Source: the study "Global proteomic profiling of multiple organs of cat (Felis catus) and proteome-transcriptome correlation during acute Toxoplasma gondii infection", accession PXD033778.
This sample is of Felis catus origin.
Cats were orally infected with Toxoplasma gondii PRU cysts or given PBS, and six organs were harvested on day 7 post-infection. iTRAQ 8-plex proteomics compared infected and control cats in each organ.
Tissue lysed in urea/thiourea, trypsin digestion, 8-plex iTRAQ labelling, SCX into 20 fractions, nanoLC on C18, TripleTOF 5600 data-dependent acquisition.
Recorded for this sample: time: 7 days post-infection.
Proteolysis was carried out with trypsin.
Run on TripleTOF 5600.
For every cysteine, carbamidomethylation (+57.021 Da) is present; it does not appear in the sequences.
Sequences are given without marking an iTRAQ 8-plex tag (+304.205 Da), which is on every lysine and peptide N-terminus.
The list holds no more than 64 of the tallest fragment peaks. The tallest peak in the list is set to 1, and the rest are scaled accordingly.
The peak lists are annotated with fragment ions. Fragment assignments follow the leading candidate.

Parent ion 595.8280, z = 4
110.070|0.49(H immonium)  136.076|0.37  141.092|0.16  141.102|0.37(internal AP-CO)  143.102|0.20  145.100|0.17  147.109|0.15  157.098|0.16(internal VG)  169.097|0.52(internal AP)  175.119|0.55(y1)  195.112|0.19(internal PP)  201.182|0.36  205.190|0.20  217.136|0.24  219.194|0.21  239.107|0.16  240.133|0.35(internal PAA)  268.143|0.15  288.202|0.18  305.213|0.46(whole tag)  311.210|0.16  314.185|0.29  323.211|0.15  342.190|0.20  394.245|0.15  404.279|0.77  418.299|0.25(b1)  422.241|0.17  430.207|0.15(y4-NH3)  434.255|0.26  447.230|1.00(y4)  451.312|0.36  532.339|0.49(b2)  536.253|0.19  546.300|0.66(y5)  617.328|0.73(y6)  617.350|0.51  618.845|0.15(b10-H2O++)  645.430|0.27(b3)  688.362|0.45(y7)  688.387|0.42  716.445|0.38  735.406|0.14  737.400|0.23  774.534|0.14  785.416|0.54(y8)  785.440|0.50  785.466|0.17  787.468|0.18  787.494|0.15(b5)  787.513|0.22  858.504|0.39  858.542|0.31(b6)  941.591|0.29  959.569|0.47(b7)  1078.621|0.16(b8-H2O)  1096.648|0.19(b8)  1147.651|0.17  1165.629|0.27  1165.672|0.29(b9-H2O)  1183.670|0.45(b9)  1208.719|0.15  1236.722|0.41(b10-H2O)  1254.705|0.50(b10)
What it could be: {"INLAAATHSAPPFPAAVGSQR": "99%"}
Modified residues: only the fixed ones
Chemical formula: C99[13C]7H170N31[15N]O30
Explained intensity: 53%
Cleavages seen: 15 of 20
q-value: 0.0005
From protein: Pleckstrin and Sec7 domain containing 4 (PSD4, A0ABI7W057)
Protein positions: 845-865
Neutral mass: 2379.283 Da
Stretches of unproven order: P11-F13, G18-Q20